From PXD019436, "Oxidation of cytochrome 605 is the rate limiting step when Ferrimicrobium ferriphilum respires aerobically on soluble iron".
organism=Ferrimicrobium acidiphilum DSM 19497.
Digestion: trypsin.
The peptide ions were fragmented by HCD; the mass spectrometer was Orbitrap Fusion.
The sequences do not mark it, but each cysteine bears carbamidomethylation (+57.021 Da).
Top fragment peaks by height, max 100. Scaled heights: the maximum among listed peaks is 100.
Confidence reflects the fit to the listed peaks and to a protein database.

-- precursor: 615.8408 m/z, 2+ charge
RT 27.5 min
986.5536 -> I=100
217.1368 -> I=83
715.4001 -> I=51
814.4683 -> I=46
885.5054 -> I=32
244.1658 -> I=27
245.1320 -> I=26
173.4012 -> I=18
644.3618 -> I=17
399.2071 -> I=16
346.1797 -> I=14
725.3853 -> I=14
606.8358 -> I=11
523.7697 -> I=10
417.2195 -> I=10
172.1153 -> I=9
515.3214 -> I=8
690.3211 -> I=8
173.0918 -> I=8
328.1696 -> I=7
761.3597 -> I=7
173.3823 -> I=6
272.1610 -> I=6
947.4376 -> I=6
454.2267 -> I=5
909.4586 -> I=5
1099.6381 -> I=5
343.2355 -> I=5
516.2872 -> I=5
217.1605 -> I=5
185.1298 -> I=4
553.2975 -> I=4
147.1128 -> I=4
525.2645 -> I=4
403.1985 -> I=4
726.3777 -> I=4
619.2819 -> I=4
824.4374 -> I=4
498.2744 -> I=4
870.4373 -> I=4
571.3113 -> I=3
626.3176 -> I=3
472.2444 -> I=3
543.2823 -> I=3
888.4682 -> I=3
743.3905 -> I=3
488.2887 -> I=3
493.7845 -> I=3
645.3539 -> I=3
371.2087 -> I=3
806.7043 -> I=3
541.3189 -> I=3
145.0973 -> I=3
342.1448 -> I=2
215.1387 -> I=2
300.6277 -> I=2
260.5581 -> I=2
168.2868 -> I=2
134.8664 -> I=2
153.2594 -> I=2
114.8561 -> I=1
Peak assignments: 986.5536: y10 | 217.1368: a2 | 715.4001: y7 | 814.4683: y8 | 885.5054: y9 | 244.1658: y2 | 245.1320: b2 | 644.3618: y6 | 399.2071: b4-H2O | 346.1797: b3 | 606.8358: precursor-H2O²⁺ | 417.2195: b4 | 515.3214: y5 | 173.0918: internal TA | 328.1696: b3-H2O | 272.1610: internal TAV | 1099.6381: y11 | 343.2355: y3 | 516.2872: b5 | 147.1128: y1 | 498.2744: b5-H2O | 870.4373: b9-H2O | 488.2887: a5 | 493.7845: y10²⁺ | 541.3189: y11-H2O²⁺ | 145.0973: internal TA-CO | 215.1387: internal IT
Top candidate: MITAVAEATVPK
ID confidence: 0.99
PTMs: none; Molecular formula: C54H95N13O17S; Error: -1.6 ppm; Intensity explained: 76%; Bonds covered: 10 of 11; Protein match: Methylmalonyl-CoA carboxyltransferase 12S subunit (FEAC_22110, A0A0D8FUT2); Protein positions: 372-383; Precursor neutral mass: 1229.667 Da; Stretches of unproven order: A8-T9